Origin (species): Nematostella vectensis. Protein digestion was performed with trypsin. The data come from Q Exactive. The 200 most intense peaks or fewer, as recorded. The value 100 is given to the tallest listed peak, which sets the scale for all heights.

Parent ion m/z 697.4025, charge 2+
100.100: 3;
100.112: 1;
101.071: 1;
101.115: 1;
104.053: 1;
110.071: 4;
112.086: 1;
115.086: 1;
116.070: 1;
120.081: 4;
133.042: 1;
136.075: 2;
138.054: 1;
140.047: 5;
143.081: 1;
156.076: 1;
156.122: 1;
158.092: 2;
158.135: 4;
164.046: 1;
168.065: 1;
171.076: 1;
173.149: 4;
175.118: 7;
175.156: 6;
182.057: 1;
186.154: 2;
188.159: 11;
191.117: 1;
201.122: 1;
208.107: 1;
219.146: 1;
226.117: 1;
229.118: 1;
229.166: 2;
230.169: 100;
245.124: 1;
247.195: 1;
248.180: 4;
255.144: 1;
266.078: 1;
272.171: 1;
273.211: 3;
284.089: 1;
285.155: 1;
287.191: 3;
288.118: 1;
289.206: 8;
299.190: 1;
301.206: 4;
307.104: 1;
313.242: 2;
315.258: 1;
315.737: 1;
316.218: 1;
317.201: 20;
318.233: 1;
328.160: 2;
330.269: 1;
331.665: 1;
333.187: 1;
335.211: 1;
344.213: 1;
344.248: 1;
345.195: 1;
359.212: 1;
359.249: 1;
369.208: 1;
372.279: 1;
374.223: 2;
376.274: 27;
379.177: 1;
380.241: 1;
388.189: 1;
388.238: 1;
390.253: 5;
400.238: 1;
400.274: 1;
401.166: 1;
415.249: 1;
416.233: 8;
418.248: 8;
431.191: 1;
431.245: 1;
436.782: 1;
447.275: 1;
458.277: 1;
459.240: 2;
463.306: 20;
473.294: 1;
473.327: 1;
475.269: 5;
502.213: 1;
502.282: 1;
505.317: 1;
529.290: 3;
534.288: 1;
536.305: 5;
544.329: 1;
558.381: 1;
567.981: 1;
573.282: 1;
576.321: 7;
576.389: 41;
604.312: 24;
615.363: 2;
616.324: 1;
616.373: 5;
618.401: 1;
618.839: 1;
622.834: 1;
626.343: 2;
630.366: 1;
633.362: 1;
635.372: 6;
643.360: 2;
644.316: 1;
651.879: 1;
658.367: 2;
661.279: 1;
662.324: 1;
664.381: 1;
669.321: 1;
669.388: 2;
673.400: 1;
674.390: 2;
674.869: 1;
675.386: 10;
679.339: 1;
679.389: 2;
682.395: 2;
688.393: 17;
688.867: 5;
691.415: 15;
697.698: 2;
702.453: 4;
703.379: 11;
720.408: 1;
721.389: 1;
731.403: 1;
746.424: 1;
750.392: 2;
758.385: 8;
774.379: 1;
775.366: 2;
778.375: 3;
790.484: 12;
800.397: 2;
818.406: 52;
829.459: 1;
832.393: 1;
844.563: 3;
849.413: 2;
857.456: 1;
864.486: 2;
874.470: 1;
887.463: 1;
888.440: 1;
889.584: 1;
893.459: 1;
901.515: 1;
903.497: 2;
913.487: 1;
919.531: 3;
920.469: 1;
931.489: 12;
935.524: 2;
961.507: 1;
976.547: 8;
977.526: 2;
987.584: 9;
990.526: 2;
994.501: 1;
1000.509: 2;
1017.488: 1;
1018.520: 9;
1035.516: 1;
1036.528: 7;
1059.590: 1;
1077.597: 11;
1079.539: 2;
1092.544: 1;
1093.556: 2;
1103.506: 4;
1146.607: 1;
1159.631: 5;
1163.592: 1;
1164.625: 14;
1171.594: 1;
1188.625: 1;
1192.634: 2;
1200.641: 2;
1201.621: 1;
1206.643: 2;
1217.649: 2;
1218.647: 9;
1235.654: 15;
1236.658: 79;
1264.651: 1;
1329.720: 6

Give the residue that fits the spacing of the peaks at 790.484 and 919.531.
It works out to 129.047, which fits glutamate (E) (residue mass 129.043).

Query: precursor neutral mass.
From (m/z − 1.00728) × 2 we get 1392.790 Da.

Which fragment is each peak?
y1 (376.274); y2 (463.306); y3 (576.389); y4 (691.415); y5 (790.484); y6 (919.531); y7 (976.547); y8 (1077.597); b1 (317.201); b2 (418.248); b3 (475.269); b4 (604.312); b5 (703.379); b6 (818.406); b7 (931.489); b8 (1018.520); y1-NH3 (359.249); y3-H2O (558.381); y4-H2O (673.400); y4-NH3 (674.390); y6-H2O (901.515); y8-H2O (1059.590); b2-H2O (400.238); b6-H2O (800.397); b7-H2O (913.487); b8-H2O (1000.509); a1 (289.206); a2 (390.253); a3 (447.275); a4 (576.321); a5 (675.386); a7 (903.497); a8 (990.526); parent-H2O 2+ (688.393); LS internal (201.122); EV internal (229.118); TGE internal (288.118); GEVD internal (401.166); intact tag (230.169)

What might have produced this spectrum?
[+229.1629]-STGEVDLSK[+229.1629] - 99%

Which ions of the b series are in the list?
b1, b2, b3, b4, b5, b6, b7 and b8.